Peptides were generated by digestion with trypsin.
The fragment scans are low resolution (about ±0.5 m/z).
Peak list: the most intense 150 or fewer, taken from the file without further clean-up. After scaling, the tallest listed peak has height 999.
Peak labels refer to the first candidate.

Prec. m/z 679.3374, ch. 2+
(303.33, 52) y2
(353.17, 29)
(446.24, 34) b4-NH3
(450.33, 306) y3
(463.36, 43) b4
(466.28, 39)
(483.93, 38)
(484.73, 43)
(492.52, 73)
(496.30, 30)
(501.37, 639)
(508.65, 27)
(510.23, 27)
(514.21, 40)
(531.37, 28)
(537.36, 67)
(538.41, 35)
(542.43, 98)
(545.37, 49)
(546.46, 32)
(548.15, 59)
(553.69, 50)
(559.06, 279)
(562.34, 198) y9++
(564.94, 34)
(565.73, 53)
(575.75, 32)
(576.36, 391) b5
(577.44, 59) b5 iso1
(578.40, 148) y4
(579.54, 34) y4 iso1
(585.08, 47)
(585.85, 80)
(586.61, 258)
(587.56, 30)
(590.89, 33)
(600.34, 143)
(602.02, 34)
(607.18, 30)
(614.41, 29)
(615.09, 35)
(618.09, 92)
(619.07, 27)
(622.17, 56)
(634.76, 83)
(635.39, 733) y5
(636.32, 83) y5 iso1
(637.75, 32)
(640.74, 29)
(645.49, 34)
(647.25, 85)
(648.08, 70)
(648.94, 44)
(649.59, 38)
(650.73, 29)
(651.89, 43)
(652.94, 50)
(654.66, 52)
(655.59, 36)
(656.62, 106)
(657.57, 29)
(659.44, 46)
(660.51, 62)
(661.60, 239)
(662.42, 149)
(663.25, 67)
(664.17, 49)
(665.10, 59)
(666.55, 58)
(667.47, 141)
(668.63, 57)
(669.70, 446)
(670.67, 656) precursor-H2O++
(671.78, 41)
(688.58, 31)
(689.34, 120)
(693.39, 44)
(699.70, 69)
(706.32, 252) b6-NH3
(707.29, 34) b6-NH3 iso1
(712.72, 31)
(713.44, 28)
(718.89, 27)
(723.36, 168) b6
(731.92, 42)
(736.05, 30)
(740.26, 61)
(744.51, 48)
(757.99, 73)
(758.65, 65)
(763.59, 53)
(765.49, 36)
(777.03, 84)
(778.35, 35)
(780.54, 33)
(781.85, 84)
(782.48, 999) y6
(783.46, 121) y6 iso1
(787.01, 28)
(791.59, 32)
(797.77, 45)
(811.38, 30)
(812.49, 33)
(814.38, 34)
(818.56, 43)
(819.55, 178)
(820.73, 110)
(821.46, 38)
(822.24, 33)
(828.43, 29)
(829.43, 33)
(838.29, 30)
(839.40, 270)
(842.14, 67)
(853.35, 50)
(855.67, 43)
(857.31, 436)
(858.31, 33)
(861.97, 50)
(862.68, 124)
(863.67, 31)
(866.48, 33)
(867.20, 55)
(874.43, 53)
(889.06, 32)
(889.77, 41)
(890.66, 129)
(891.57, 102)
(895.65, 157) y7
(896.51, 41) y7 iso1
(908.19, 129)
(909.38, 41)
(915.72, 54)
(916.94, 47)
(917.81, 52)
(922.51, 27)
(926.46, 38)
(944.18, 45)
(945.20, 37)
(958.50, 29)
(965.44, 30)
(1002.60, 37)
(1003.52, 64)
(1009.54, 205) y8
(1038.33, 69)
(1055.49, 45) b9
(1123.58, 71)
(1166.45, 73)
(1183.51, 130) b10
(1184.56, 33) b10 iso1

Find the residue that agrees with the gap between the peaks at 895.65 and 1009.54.
That is a gap of 113.89, so it matches asparagine (N) (residue mass 114.04).

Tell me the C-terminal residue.
R = arginine.

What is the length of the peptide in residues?
Residues: 11.

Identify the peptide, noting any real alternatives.
AYNNLFGQFQR, 99%